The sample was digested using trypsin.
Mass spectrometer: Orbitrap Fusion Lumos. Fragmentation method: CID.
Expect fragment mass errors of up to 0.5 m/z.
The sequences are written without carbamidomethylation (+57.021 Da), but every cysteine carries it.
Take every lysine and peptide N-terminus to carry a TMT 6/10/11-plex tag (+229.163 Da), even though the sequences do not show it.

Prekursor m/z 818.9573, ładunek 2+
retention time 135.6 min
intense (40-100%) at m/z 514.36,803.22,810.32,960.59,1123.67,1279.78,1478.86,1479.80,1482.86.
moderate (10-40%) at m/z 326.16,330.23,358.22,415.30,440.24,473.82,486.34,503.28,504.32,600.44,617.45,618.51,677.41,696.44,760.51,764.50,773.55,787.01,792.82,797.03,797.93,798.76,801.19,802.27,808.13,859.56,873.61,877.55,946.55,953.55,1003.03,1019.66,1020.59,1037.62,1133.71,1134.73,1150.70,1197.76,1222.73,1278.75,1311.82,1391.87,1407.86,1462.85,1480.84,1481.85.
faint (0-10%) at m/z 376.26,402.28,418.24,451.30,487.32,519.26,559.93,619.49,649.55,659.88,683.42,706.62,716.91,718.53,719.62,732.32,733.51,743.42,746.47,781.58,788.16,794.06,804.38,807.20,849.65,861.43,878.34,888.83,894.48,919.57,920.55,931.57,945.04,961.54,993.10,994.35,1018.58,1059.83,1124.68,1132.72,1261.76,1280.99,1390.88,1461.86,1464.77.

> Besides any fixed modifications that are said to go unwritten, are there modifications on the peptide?
No modification to report.

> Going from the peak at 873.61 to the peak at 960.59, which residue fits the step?
Difference 86.98, in line with serine (S) (residue mass 87.03).

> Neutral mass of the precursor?
1635.900 Da, which is the difference m/z − 1.00728 multiplied by 2.

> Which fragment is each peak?
mz,ion
487.32,y4
600.44,y5
760.51,y6
873.61,y7
960.59,y8
1123.67,y9
1222.73,y10
1279.78,y11
358.22,b1
415.30,b2
514.36,b3
677.41,b4
764.50,b5
877.55,b6
1037.62,b7
1150.70,b8
1278.75,b9
1391.87,b10
1462.85,b11
743.42,y6-NH3
746.47,b5-H2O
859.56,b6-H2O
1019.66,b7-H2O
1132.72,b8-H2O
1133.71,b8-NH3
330.23,a1
486.34,a3
649.55,a4
849.65,a6
810.32,precursor-H2O²⁺
961.54,y8 isotope
1124.68,y9 isotope
1134.73,b8-NH3 isotope

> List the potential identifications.
QGVYSICLQLAR
Probability: 99%

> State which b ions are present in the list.
b1, b2, b3, b4, b5, b6, b7, b8, b9, b10 and b11.

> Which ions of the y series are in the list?
y4, y5, y6, y7, y8, y9, y10 and y11.